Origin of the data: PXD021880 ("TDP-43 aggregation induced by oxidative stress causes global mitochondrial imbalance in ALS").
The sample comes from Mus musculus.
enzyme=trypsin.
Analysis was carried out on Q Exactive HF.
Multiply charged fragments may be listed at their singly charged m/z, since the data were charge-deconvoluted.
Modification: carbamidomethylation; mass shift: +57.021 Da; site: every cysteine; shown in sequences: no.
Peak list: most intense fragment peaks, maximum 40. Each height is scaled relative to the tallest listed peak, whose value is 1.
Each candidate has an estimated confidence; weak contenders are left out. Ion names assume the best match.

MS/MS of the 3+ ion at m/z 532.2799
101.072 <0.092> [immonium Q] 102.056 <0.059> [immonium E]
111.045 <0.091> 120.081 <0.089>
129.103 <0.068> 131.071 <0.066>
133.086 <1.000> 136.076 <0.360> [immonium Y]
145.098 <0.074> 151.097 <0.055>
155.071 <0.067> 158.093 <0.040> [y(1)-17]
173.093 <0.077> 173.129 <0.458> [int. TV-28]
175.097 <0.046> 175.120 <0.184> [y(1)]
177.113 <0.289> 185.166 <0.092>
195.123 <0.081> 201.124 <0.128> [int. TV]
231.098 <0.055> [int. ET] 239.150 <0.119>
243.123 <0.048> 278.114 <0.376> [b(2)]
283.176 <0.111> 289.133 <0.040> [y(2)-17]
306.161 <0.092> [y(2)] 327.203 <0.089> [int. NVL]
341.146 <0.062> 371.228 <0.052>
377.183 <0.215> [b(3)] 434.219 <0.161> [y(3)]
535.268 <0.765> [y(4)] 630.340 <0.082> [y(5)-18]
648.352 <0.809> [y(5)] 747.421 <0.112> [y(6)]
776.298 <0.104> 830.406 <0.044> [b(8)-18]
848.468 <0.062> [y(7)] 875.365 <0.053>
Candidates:
- YNVLGAETVLTQMR [0.99]
Modified residues: none; Chemical formula: C69H115N19O22S; Precursor mass error: -0.4 ppm; Bond coverage: 9 of 13; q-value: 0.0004; Species: Mus musculus; Stretches of unproven order: Y1-N2, L4-E7